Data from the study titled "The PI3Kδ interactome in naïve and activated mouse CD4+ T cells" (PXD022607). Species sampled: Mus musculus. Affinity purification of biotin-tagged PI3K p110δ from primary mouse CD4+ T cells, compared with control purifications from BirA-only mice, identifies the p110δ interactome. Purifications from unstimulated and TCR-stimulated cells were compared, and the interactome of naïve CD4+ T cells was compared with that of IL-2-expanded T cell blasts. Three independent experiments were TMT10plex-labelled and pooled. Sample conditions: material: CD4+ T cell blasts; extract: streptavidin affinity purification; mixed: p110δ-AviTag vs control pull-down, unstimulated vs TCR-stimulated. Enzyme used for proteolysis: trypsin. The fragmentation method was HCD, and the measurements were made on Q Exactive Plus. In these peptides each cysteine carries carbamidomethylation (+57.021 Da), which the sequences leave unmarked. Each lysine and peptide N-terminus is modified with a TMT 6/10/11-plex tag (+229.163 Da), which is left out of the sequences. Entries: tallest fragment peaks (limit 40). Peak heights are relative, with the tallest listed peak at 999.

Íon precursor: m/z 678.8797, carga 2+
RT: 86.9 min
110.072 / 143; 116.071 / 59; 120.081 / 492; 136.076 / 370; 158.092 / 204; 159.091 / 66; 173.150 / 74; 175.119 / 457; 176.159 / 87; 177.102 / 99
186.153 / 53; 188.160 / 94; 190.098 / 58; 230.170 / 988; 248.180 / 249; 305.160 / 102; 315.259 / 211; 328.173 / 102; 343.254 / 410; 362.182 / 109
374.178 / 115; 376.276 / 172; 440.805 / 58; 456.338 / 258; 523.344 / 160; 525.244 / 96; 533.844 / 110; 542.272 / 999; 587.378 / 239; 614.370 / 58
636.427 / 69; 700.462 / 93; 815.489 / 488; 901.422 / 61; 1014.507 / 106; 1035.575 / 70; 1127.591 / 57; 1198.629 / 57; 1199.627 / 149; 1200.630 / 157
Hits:
  LLMLDYGFR 0.99
Modifications: only the fixed ones
Elemental formula: C61[13C]4H102N13[15N]O15S
Calculated mass: 1355.7474 Da
Precursor error: -1.9 ppm
Cleavages seen: 7 of 8
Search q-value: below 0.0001
Species: Mus musculus
Residues whose order the peaks leave open: Y6-G7
Annotated peaks:
- immonium F, 120.08
- immonium Y, 136.08
- y1-NH3, 158.09
- y1, 175.12
- tag ion, 230.17
- y2-NH3, 305.16
- a1, 315.26
- b1, 343.25
- y3-NH3, 362.18
- b2, 456.34
- y4-NH3, 525.24
- y4, 542.27
- b3, 587.38
- b4, 700.46
- b5, 815.49
- y7, 901.42
- y8, 1014.51
- b7, 1035.58